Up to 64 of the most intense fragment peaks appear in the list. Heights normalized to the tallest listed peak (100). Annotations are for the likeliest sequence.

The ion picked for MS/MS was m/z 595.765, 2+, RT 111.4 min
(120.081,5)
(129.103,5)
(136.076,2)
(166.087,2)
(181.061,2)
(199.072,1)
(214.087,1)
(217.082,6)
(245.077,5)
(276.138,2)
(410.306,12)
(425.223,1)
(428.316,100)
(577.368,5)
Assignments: y1 at 166.09, y3 at 425.22, b2 at 245.08, a2 at 217.08, immonium F at 120.08
First choice: DEINFM[+15.9949]KMF (0.85); or DEINFMKM[+15.9949]F (0.05)
Positional isomers that this scan does not fully resolve.
Modifications: oxidation on M6 | Monoisotopic mass: 1189.5148 Da | Backbone bonds with an ion: 3 of 8 | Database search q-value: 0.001 | Taxon: Homo sapiens | Stretches of unproven order: D1-E2, I3-M6, K7-M8

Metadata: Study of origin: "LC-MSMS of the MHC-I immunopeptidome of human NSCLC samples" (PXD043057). organism=Homo sapiens. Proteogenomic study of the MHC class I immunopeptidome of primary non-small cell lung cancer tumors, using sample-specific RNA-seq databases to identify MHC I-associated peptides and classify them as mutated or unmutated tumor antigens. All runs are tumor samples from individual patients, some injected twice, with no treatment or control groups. Frozen tumor tissue homogenized in CHAPS lysis buffer; MHC I complexes immunoprecipitated with W6/32 antibody beads, acid-eluted, peptides desalted on C18 stage tips; label-free nanoLC-MS/MS (C18, positive mode) on Q Exactive HF or Orbitrap Exploris 480. Experimental condition: material: lung tumor tissue; clinical group: non-small cell lung carcinoma; extract: MHC class I immunoprecipitation (W6/32), eluted peptides. Digestion enzyme: none used.